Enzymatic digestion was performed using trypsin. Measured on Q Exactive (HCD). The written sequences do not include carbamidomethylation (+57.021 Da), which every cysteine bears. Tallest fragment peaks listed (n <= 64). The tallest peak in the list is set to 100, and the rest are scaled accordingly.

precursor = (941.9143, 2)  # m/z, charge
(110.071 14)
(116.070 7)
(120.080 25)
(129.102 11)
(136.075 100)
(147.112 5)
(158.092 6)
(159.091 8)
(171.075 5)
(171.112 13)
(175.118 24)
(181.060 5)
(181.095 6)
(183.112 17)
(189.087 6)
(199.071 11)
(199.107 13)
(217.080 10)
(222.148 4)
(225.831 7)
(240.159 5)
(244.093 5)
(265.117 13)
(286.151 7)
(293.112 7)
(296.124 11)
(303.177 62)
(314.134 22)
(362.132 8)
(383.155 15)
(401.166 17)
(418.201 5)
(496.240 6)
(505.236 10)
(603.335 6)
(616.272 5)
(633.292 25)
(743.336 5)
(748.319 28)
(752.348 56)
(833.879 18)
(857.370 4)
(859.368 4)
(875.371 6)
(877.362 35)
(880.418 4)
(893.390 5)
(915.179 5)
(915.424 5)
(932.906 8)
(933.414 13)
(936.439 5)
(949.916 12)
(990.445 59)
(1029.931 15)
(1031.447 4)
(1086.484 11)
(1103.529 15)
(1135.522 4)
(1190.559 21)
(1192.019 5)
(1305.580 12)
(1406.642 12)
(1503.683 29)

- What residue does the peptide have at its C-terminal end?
  The residue is arginine (R).

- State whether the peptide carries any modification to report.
  No modifications to list.

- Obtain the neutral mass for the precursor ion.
  By the relation M = (m/z − 1.00728) × 2, M is 1881.814 Da.

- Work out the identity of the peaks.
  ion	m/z
immonium Y	136.075
y2	303.177
y8	990.445
y13(2+)	752.348
y7	877.362
y13	1503.683
y6	748.319
y5	633.292
y1	175.118
internal PTD	314.134
y10	1190.559
y14(2+)	833.879
internal PTDS	401.166
y9	1103.529
internal PT-CO	171.112
p-H2O(2+) 13C	933.414
internal PT	199.107
y12	1406.642
y11	1305.580
b2-H2O	199.071
internal PTD-H2O	296.124
y4	505.236
b2	217.080
b3-H2O	362.132
p-H2O(2+)	932.906
y2-NH3	286.151
a2	189.087
b8-H2O	875.371
y1-NH3	158.092
internal PT-H2O	181.095
internal DQ	244.093
y13-H2O(2+)	743.336
b8	893.390
y3	418.201
y5-NH3	616.272

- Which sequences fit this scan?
  ESYPTDSILEDQSDQR, high

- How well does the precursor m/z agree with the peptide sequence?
  That is an error of -4.7 ppm, since the calculated m/z is 941.9187.

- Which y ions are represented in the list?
  y1, y2, y3, y4, y5, y6, y7, y8, y9, y10, y11, y12, y13 and y14.